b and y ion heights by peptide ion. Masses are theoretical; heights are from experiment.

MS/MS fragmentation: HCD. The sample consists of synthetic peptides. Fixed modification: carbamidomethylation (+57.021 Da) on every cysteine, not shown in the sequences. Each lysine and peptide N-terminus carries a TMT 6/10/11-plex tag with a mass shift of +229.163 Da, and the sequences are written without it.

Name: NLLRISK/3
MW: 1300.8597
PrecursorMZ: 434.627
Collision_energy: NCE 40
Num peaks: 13
344.21 80 b1
363.74 26 b4++
366.75 4 y4++
376.28 31 y1
423.29 6 y5++
457.30 100 b2
463.31 88 y2
463.80 6 b6++
479.83 7 y6++
570.38 34 b3
576.39 42 y3
726.48 2 b4
926.60 2 b6

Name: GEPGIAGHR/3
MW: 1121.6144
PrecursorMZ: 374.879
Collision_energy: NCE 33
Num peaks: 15
156.59 6 y2++
175.12 37 y1
185.10 10 y3++
220.62 12 y4++
287.19 6 b1
312.18 8 y2
354.20 3 y7++
369.20 35 y3
416.23 54 b2
440.24 75 y4
513.29 9 b3
553.32 7 y5
570.31 100 b4
610.34 7 y6
683.39 7 b5

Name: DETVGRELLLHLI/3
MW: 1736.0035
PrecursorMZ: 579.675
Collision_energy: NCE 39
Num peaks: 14
245.19 7 y2
345.20 5 b1
382.24 2 y3
444.24 4 b6++
474.24 3 b2
508.76 11 b7++
565.31 32 b8++
575.29 3 b3
621.85 100 b9++
674.36 4 b4
678.39 90 b10++
746.92 10 b11++
1242.69 5 b9
1355.77 3 b10

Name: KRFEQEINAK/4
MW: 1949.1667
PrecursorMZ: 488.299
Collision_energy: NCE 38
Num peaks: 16
340.55 12 b4+++
372.27 3 b2++
376.28 83 y1
383.24 14 b5+++
426.25 100 b6+++
447.31 53 y2
463.95 16 b7+++
501.96 15 b8+++
510.32 16 b4++
561.36 61 y3
574.35 22 b5++
638.87 87 b6++
674.44 5 y4
695.42 14 b7++
752.44 10 b8++
787.96 3 b9++

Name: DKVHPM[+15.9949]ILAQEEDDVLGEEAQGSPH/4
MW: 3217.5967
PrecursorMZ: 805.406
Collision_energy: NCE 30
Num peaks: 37
156.08 25 y1
253.13 23 y2
340.16 4 y3
345.20 5 b1
397.18 10 y4
432.59 3 b7+++
469.79 14 b4++
470.28 5 b8+++
493.96 5 b9+++
512.74 4 y10++
525.24 4 y5
536.65 6 b10+++
579.66 13 b11+++
591.84 4 b6++
596.28 8 y6
622.68 9 b12+++
648.38 4 b7++
661.02 12 b13+++
699.36 100 b14+++
704.92 12 b8++
725.32 6 y7
732.39 9 b15+++
740.44 16 b9++
770.08 1 b16+++
804.47 17 b10++
832.10 1 b18+++
854.36 5 y8
868.99 9 b11++
911.39 31 y9
933.51 6 b12++
938.58 6 b4
991.03 5 b13++
1024.47 14 y10
1048.54 48 b14++
1098.07 14 b15++
1154.62 4 b16++
1183.13 1 b17++

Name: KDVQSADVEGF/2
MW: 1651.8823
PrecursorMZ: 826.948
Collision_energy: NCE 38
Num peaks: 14
166.09 8 y1
223.11 4 y2
508.81 10 b5++
544.33 8 b6++
587.43 3 b1
601.84 100 b7++
651.38 7 b8++
702.46 7 b2
715.90 4 b9++
744.41 2 b10++
801.52 2 b3
929.58 3 b4
1016.61 1 b5
1202.68 7 b7

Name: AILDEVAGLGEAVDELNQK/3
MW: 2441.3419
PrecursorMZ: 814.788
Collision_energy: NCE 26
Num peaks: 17
376.28 63 y1
504.33 37 y2
618.38 96 y3
731.46 37 y4
771.45 11 b5
786.93 9 y13++
860.50 30 y5
870.51 39 b6
941.55 59 b7
958.49 9 y16++
975.53 100 y6
998.57 76 b8
1074.60 59 y7
1111.66 52 b9
1145.64 35 y8
1297.72 26 b11
1331.70 41 y10